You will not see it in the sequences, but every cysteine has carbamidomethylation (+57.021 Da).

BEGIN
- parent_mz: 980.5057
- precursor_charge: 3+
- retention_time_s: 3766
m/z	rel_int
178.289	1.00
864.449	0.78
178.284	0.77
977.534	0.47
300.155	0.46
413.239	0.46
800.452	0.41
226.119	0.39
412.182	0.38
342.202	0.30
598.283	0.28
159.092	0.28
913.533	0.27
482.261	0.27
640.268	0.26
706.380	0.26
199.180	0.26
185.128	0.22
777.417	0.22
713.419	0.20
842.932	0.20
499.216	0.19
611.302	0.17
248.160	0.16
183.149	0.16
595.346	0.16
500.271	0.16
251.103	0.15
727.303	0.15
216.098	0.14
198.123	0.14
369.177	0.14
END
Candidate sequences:
  IIDALSPQGEVSPQANNDLLSAGM[Oxidation]ELLK (prob. 0.60)
Labelled peaks:
199.180: a2
216.098: int SAG
300.155: int IDA
342.202: b3
412.182: int PQGE
413.239: b4
595.346: b6-H2O
598.283: int PQGEVS
640.268: int PQANND
706.380: y6
713.419: y7-CH4SO
777.417: y7
800.452: y8-CH4SO
864.449: y8
913.533: y9-CH4SO
977.534: y9

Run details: The specimen is from Escherichia coli. Sample conditions: run type: fraction series; strain: K12; material: affinity pull-down eluate from cell lysate; genotype: SPA-tagged yacL; treatment: anti-FLAG pull-down, bait YacL; extract: sulfo-SDA crosslinked tryptic peptides, peptide size exclusion fraction; fraction: SEC fraction 06. The proteins were cleaved with trypsin. The instrument was Orbitrap Fusion Lumos.